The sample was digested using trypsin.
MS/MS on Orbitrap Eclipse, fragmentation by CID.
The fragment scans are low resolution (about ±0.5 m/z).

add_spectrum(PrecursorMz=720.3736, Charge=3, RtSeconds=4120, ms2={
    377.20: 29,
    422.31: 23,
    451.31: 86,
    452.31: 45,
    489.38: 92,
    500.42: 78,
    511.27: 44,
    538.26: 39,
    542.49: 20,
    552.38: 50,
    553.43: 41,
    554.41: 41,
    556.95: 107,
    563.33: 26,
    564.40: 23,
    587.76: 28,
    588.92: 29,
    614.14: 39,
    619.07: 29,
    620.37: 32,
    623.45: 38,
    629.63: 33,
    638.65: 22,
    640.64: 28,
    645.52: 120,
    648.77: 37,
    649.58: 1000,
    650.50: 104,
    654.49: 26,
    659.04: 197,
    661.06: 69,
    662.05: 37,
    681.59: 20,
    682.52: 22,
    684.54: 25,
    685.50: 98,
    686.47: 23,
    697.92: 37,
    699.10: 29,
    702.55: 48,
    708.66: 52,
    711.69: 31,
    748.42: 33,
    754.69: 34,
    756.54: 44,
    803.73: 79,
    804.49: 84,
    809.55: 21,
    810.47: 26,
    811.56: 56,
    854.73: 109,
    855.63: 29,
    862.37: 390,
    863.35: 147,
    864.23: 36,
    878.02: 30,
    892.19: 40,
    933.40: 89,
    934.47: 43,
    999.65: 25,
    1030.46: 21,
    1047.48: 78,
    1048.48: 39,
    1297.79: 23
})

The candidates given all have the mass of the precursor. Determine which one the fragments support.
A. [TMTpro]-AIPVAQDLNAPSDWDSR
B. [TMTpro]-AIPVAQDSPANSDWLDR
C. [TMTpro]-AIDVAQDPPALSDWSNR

Option A: [TMTpro]-AIPVAQDLNAPSDWDSR. Looking at matched b and y ions, we get 13 for A, 8 for B and 3 for C.

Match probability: 0.99
Peak identities: 377.20 y(3); 563.33 y(4); 862.37 y(7); 933.40 y(8); 1047.48 y(9); 489.38 b(2); 685.50 b(4); 756.54 b(5); 999.65 b(7); 556.95 b(8)++; 1297.79 b(10); 649.58 b(10)++; 697.92 b(11)++; 1030.46 y(9)-NH3; 686.47 b(4) 13C; 863.35 y(7) 13C; 934.47 y(8) 13C; 1048.48 y(9) 13C